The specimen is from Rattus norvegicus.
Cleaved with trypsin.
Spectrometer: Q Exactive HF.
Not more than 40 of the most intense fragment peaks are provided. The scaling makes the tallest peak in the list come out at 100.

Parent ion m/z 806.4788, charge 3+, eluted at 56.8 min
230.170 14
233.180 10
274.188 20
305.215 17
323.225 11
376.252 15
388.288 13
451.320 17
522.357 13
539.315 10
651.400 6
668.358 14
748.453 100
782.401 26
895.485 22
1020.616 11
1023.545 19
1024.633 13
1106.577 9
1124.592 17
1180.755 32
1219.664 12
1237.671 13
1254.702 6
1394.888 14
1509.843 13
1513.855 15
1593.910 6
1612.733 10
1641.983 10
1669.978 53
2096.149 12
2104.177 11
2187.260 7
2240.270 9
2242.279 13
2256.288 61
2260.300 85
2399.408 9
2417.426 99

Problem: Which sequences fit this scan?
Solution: (tmtpro)-AYENLQTIK(tmtpro)PEAK(tmtpro), probability 0.99

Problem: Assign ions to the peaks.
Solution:
y1 +K(tmtpro): 451.320
y2 +A: 522.357
y3 +E: 651.400
y4 +P: 748.453
y5 +K(tmtpro): 1180.755
y7 +TI: 1394.888
b1 +(tmtpro)-A: 376.252
b2 +Y: 539.315
b3 +E: 668.358
b4 +N: 782.401
b5 +L: 895.485
b6 +Q: 1023.545
b7 +T: 1124.592
b8 +I: 1237.671
b9 +K(tmtpro): 1669.978
b7-H2O: 1106.577
b8-H2O: 1219.664
a9: 1641.983
p: 2417.426
cleaved tag: 305.215